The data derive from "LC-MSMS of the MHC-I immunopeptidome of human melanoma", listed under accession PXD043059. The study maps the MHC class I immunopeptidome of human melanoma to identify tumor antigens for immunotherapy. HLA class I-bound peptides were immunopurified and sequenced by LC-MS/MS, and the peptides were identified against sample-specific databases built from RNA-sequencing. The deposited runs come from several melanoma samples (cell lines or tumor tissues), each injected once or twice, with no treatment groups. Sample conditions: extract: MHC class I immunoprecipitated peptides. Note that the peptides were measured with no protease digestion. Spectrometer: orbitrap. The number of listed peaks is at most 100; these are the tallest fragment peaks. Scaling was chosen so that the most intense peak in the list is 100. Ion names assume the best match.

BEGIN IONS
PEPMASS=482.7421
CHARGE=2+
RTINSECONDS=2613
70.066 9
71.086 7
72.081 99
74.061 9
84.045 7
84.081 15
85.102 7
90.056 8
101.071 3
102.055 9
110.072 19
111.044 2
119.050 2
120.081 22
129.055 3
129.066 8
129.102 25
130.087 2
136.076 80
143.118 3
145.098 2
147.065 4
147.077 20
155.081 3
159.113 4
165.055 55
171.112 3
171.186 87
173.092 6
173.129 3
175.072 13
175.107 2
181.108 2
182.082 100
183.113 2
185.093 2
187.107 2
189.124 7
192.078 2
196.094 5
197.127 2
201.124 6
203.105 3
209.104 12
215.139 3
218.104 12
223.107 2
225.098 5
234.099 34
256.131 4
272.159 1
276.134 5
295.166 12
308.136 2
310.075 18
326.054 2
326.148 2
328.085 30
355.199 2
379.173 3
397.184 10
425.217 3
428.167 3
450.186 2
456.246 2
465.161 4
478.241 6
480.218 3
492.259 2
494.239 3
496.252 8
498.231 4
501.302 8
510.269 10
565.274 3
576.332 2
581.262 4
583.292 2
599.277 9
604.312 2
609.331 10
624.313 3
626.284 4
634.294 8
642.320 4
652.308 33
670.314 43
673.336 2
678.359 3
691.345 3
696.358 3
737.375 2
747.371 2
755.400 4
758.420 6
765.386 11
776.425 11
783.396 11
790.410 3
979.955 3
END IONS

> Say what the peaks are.
182.08	y1
295.17	y2
604.31	y5
691.35	y6
790.41	y7
175.07	b2
498.23	b5
599.28	b6
670.31	b7
783.40	b8
673.34	y6-H2O
256.13	b3-H2O
480.22	b5-H2O
581.26	b6-H2O
652.31	b7-H2O
765.39	b8-H2O
147.08	a2
642.32	a7
145.10	int. TA-CO
155.08	int. TA-H2O
159.11	int. SV-CO
173.09	int. TA
187.11	int. SV
225.10	int. SH
308.14	int. SHT-H2O
326.15	int. SHT
397.18	int. SHTA
425.22	int. VSHT
72.08	immonium V
74.06	immonium T
110.07	immonium H
136.08	immonium Y

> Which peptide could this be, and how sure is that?
SSVSHTALY
How sure: almost certain, 99%

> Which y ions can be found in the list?
y1, y2, y5, y6 and y7.

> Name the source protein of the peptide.
Bromodomain-containing protein 2 (BRD2, P25440), residues 219 to 227.